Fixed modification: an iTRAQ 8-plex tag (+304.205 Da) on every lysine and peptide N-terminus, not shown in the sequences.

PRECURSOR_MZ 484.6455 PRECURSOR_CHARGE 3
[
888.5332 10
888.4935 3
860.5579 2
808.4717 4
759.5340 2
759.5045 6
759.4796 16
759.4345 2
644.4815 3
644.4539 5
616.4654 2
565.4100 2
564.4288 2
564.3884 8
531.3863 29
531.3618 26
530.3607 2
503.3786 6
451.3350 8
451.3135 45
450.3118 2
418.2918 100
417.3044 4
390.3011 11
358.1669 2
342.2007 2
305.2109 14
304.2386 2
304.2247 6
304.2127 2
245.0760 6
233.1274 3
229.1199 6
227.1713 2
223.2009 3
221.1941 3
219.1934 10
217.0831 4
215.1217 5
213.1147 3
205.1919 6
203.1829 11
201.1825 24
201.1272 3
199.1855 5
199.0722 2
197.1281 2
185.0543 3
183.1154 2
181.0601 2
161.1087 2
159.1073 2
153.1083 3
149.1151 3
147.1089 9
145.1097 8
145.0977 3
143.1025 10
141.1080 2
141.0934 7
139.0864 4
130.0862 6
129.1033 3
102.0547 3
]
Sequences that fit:
- LLLDELK (0.99)
Calculated monoisotopic mass: 1450.9220 Da; Share of listed intensity explained: 55%; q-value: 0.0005; Protein match: DNA-directed RNA polymerase subunit beta (TEU_06565, A0A097QU87); Measured neutral mass: 1450.915 Da; Order not shown by the fragments: none
Peak identities: Imm-E 102.05, internal DE-CO 217.08, internal LL 227.17, internal LD 229.12, internal DE 245.08, tag ion 305.21, internal LLD 342.20, a1 390.30, b1 418.29, y1 451.31, a2 503.38, b2 531.39, y2 564.39, a3 616.47, b3 644.45, b4 759.48, y4 808.47, b5 888.53

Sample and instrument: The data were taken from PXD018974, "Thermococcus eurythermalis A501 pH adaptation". This one is from Thermococcus eurythermalis. Recorded for this sample: strain: A501; material: cells; medium: Thermococcales rich medium; time: mid-exponential phase; mixed conditions: pH 4, pH 7 (control), pH 9; genome: CP008887-CP008888. Digestion was done with trypsin. Tandem mass spectra were obtained on TripleTOF 5600.